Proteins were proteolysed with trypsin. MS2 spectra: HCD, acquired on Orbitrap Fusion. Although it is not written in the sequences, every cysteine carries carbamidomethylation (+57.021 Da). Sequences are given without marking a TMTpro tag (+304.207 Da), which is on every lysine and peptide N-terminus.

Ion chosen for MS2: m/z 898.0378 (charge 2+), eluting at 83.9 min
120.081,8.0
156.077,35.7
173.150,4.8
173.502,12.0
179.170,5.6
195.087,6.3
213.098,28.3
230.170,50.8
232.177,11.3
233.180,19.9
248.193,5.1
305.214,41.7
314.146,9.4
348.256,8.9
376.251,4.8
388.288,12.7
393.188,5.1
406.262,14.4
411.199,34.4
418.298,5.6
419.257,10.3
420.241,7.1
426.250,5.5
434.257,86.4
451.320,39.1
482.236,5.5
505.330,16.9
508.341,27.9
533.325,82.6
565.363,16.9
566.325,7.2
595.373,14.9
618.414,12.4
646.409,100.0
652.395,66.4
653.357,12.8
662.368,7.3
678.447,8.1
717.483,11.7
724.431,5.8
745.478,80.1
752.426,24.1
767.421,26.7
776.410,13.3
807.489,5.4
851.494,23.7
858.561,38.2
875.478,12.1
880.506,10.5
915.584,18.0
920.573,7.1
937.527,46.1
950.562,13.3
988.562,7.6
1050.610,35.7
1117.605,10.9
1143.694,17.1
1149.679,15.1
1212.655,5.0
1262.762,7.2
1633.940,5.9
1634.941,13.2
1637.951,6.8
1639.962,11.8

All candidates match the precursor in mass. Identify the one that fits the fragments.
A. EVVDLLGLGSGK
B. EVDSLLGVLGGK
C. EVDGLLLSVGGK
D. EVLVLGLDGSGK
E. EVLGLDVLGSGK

Final answer: D, EVLVLGLDGSGK.

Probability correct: 90%
Peaks accounted for:
305.214,intact tag
406.262,a1+
434.257,b1+
451.320,y1+
505.330,a2+
508.341,y2+
533.325,b2+
595.373,y3+
618.414,a3+
646.409,b3+
652.395,y4+
717.483,a4+
745.478,b4+
767.421,y5+
858.561,b5+
880.506,y6+
915.584,b6+
937.527,y7+
1050.610,y8+
1143.694,b8+
1149.679,y9+
1262.762,y10+